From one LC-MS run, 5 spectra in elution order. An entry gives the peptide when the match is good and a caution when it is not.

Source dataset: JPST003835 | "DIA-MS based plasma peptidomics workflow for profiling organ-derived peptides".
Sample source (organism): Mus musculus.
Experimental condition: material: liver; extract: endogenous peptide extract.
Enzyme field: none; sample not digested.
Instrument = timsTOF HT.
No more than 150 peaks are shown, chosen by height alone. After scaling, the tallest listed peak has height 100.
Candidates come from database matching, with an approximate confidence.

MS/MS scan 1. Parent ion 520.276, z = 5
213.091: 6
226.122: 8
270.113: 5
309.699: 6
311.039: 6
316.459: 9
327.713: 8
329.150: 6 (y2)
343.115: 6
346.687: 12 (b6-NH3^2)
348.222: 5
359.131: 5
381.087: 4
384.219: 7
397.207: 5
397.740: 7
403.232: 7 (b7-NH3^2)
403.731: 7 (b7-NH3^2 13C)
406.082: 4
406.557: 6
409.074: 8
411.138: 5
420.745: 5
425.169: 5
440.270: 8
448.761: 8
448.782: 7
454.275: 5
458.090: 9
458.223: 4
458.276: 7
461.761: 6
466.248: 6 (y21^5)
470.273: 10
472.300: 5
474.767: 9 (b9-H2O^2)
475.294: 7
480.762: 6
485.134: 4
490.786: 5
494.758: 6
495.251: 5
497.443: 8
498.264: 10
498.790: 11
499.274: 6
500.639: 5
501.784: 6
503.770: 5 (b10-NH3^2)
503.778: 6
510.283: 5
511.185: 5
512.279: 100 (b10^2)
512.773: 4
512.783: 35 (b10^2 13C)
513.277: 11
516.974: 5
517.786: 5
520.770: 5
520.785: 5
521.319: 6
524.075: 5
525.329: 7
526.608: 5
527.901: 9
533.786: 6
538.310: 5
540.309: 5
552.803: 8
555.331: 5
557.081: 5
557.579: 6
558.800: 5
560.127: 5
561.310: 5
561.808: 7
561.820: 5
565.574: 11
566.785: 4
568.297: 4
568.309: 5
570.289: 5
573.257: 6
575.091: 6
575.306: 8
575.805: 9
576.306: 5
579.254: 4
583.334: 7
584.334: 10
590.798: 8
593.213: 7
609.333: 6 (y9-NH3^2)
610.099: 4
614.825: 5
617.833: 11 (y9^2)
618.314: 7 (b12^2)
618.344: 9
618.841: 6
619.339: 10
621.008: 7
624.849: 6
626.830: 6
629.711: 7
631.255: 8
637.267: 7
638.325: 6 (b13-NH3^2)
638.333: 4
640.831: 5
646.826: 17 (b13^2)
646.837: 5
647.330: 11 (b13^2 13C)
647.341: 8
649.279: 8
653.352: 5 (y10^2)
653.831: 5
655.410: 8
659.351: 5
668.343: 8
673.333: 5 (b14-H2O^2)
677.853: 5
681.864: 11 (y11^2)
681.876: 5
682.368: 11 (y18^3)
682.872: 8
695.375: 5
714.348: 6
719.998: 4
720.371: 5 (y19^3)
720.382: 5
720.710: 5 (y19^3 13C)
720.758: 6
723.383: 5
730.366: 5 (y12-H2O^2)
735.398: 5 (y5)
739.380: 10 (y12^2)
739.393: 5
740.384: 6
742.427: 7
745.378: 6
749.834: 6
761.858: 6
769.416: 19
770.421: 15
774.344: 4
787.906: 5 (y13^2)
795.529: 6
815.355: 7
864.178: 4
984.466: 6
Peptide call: RNPANRLGSGPDGAEEIKRHIFY
Certainty: 0.90
Formula: C113H177N37O34; Calculated mass: 2596.3259 Da; Observed mass: 2596.344 Da; Order not shown by the fragments: R1-N2, P3-A4, R6-G10, E15-K18, R19-I21, F22-Y23

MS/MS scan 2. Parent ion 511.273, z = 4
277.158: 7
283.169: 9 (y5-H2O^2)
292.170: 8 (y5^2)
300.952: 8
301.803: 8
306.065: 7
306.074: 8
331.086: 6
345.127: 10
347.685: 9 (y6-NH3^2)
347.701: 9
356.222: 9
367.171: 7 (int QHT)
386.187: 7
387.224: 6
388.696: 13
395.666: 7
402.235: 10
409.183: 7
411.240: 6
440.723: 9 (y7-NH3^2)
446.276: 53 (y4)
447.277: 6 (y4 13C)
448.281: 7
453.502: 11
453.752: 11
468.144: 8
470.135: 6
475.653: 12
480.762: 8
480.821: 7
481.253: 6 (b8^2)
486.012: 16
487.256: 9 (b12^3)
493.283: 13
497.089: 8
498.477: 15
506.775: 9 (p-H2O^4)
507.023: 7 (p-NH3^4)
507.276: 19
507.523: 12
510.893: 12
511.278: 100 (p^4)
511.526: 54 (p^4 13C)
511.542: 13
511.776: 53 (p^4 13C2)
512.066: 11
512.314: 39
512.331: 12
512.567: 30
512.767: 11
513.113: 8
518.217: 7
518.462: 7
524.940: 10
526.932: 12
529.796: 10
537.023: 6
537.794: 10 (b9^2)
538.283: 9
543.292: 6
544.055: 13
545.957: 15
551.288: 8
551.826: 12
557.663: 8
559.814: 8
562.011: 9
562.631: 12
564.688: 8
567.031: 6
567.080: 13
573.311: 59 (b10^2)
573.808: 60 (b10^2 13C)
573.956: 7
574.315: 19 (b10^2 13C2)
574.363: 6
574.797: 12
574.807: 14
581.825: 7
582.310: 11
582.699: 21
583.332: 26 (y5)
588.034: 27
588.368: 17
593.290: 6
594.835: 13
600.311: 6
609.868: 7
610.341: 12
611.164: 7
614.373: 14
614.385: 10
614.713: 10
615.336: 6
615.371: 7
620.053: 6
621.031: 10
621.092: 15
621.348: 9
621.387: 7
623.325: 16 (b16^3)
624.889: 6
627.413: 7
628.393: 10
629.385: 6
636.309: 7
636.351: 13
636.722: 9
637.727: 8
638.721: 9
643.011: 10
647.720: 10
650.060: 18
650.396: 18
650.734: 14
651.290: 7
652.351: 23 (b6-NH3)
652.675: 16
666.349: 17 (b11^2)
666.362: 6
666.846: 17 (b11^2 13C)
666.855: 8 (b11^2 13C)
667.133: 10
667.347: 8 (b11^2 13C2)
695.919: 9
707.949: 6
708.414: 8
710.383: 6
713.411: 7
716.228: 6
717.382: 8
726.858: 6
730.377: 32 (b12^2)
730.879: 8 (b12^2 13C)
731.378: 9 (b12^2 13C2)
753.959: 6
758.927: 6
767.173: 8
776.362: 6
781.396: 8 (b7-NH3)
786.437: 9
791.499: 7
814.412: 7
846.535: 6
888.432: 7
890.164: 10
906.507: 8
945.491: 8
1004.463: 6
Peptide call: ARARVDEYLAWQHTGLR
Certainty: 0.90
Formula: C90H140N30O25; Calculated mass: 2041.0606 Da; Observed mass: 2041.063 Da; Order not shown by the fragments: A1-Y8, T14-L16

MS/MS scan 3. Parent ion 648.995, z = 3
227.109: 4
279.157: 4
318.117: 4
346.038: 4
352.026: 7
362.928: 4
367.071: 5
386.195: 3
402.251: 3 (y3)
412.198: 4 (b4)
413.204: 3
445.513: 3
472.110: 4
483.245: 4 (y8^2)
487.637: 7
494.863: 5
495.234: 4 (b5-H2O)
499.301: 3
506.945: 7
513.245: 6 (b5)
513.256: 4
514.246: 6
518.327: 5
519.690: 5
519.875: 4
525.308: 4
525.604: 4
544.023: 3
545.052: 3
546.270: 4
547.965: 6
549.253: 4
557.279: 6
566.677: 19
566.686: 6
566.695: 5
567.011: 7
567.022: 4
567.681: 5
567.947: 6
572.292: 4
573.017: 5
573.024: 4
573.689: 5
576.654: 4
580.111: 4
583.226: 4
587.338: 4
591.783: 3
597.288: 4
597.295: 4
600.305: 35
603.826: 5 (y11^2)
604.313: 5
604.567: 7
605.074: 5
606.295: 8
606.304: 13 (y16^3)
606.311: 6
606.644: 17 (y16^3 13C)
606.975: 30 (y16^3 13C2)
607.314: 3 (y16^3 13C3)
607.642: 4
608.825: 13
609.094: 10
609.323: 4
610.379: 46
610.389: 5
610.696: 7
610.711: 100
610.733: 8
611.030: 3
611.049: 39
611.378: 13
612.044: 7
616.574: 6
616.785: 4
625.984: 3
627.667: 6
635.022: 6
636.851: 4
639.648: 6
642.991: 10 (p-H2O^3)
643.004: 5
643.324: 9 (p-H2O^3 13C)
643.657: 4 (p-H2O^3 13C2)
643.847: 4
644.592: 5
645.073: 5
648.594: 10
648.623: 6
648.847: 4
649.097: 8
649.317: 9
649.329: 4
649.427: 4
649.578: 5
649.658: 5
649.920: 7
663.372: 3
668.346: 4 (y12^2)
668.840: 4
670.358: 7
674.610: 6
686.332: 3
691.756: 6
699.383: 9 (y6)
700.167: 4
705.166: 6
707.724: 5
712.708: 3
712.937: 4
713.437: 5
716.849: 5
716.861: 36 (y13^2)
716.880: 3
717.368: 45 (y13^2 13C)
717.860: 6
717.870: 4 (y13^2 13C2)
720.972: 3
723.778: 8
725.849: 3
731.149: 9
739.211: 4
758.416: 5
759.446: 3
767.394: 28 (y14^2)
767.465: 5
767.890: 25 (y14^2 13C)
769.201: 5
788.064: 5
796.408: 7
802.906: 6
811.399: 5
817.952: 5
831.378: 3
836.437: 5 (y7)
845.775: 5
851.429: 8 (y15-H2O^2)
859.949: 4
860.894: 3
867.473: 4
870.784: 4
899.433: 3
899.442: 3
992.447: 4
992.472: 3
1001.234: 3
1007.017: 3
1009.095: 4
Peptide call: AGPWTPEAAVEHPEAVRQ
Certainty: 0.90
Formula: C86H129N25O27; Calculated mass: 1943.9490 Da; Observed mass: 1943.963 Da; Order not shown by the fragments: A1-G2, P3-W4, A8-V10, P13-A15, V16-Q18

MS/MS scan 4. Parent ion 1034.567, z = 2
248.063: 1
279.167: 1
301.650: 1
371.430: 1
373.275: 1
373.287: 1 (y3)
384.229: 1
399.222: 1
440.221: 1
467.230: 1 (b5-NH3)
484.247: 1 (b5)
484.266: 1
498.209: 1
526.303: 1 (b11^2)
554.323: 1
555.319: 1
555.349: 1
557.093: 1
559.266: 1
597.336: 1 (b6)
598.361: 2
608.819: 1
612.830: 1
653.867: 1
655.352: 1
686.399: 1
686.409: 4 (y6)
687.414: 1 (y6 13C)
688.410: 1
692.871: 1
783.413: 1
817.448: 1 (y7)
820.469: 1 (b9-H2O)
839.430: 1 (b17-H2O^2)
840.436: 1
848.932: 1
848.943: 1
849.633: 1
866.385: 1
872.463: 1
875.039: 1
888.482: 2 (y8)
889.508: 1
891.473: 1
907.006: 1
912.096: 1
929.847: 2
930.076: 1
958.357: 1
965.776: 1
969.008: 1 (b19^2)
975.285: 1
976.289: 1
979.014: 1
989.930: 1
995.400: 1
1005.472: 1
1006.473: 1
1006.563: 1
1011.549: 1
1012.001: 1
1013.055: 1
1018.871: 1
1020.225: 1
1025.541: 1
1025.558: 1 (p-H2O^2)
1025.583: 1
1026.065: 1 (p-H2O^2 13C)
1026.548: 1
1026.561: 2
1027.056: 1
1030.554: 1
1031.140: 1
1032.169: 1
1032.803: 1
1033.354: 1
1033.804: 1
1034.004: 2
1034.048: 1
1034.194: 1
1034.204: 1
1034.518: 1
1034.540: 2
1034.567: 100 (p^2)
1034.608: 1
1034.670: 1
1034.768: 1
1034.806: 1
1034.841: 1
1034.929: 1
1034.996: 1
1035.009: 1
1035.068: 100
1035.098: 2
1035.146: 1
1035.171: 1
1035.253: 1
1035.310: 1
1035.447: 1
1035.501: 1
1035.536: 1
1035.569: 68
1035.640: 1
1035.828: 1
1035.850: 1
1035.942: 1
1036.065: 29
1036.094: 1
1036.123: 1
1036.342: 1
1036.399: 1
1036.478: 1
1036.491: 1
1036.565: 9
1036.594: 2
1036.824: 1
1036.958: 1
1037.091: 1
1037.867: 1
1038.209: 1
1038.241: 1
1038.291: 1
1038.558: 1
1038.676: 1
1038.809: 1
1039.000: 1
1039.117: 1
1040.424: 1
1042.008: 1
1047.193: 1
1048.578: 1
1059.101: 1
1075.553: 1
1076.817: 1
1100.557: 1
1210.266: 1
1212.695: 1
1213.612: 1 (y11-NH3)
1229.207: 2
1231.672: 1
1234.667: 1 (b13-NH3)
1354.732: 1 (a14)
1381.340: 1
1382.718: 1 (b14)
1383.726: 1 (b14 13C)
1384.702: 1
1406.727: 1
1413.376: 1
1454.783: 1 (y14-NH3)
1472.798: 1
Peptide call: AANNLLAGLRGEAMPSELKL
Certainty: 0.90
Formula: C89H154N26O28S; Calculated mass: 2067.1147 Da; Observed mass: 2067.119 Da; Order not shown by the fragments: A1-L5, A7-G11, P15-E17, L18-K19

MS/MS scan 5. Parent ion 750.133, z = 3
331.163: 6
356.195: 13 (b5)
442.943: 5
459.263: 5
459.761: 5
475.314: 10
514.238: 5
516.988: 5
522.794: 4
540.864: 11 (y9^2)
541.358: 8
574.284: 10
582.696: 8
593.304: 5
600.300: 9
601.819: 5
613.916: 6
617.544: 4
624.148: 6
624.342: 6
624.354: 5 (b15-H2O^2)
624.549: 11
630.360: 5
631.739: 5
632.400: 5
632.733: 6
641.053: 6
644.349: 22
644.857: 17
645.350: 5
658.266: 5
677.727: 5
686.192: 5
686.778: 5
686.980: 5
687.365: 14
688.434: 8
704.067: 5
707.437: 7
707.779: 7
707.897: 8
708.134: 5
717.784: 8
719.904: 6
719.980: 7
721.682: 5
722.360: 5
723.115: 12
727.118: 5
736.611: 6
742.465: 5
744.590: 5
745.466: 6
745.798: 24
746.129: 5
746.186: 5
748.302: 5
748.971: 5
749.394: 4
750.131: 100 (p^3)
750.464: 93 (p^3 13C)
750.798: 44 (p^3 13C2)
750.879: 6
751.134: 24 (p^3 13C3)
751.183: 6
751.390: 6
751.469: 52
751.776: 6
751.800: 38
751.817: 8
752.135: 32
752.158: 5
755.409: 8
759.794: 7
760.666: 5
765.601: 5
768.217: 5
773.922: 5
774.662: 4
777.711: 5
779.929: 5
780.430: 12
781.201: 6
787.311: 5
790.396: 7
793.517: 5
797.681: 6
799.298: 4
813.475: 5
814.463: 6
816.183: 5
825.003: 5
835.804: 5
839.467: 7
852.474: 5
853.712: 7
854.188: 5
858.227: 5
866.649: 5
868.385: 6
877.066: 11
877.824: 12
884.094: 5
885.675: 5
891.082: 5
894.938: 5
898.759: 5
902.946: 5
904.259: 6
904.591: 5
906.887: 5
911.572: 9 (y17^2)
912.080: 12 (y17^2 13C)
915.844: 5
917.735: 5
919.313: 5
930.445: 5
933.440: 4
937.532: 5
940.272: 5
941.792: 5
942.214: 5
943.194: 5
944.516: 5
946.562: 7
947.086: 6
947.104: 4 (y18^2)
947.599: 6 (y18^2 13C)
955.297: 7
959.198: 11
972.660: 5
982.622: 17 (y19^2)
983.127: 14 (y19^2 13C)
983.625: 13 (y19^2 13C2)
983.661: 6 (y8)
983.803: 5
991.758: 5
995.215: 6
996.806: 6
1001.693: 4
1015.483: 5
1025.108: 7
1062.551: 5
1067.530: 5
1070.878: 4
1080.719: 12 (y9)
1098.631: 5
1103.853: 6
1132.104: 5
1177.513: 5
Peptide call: AGGVAAAISKTAVAPIERVKLLL
Certainty: 0.60
Observed mass: 2247.377 Da